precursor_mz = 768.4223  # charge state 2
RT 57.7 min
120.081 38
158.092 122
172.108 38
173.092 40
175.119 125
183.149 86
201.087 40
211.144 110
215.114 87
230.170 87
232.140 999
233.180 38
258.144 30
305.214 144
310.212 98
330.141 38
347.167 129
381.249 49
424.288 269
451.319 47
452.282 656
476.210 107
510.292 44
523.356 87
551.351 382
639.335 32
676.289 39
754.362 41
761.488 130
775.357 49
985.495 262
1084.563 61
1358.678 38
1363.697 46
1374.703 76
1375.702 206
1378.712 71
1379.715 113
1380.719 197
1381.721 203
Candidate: [TMTpro]-FVPIVAEEDGR 99%
Modified residues: a TMTpro tag on the N-terminus
Intensity explained: 77%
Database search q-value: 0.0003
Source protein: ATP-sensitive inward rectifier potassium channel 11 (Kcnj11, P70673)
Position in protein: 315-325
Organism: Rattus norvegicus
Measured neutral mass: 1534.830 Da
Labelled peaks:
y1: 175.12
y2: 232.14
y3: 347.17
y4: 476.21
y6: 676.29
y7: 775.36
y9: 985.50
y10: 1084.56
b1: 452.28
b2: 551.35
b4: 761.49
y1-NH3: 158.09
y2-NH3: 215.11
y3-NH3: 330.14
a1: 424.29
a2: 523.36
int. AE-CO: 173.09
int. PI-CO: 183.15
int. AE: 201.09
int. PI: 211.14
int. VPI: 310.21
int. PIVA: 381.25
int. PIVAE: 510.29
int. PIVAEE: 639.34
F immonium: 120.08
whole tag: 305.21

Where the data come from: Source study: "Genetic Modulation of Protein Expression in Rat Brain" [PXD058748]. Organism: Rattus norvegicus. Recorded for this sample: material: whole brain. Enzyme used for proteolysis: trypsin. These are HCD spectra acquired on Orbitrap Fusion.